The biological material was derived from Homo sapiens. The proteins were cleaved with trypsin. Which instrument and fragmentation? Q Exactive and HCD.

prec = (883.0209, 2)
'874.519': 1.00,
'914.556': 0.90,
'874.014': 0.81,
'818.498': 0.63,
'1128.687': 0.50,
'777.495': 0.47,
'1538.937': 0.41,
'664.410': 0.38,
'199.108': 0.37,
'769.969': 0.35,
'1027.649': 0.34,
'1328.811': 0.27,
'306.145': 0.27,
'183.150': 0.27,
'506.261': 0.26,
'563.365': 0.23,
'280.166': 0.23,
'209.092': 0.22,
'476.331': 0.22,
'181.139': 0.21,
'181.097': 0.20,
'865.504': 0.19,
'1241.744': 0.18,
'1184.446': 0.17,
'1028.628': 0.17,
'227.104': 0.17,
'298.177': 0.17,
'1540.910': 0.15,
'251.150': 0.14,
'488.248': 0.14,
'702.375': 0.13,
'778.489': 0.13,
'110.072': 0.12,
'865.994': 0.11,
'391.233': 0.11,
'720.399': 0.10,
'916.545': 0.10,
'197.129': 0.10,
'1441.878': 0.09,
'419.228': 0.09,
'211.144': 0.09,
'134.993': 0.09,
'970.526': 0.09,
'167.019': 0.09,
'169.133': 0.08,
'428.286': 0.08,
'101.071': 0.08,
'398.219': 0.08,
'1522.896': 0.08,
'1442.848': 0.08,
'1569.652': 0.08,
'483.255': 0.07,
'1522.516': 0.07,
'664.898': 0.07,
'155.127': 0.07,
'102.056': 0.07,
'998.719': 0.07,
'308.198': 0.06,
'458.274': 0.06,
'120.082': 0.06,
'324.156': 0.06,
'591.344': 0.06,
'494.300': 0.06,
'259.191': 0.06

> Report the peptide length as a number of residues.
It contains 16 residues.

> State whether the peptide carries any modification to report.
Yes, report a heavy SILAC label on R16.

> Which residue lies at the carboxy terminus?
R (arginine).

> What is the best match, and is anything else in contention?
  EPPLSLTIHLTSPVVR(+6) [99%]

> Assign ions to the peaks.
* 102.056 = a1
* 110.072 = immonium H
* 169.133 = internal-PV-CO
* 181.139 = y1
* 183.150 = internal-PL-CO
* 197.129 = internal-PV
* 199.108 = a2
* 209.092 = b2-H2O
* 211.144 = internal-PL
* 227.104 = b2
* 251.150 = internal-IH
* 280.166 = internal-PLS-H2O
* 298.177 = internal-PLS
* 306.145 = b3-H2O
* 308.198 = internal-PPL
* 324.156 = b3
* 419.228 = b4-H2O
* 476.331 = y4
* 506.261 = b5-H2O
* 563.365 = y5
* 664.410 = y6
* 664.898 = y12++
* 720.399 = b7-H2O
* 769.969 = y14++
* 777.495 = y7
* 818.498 = y15++
* 874.014 = precursor-H2O++
* 874.519 = precursor-NH3++
* 914.556 = y8
* 970.526 = b9-H2O
* 1027.649 = y9
* 1128.687 = y10
* 1328.811 = y12
* 1441.878 = y13
* 1538.937 = y14

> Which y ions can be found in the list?
y1, y4, y5, y6, y7, y8, y9, y10, y12, y13, y14 and y15.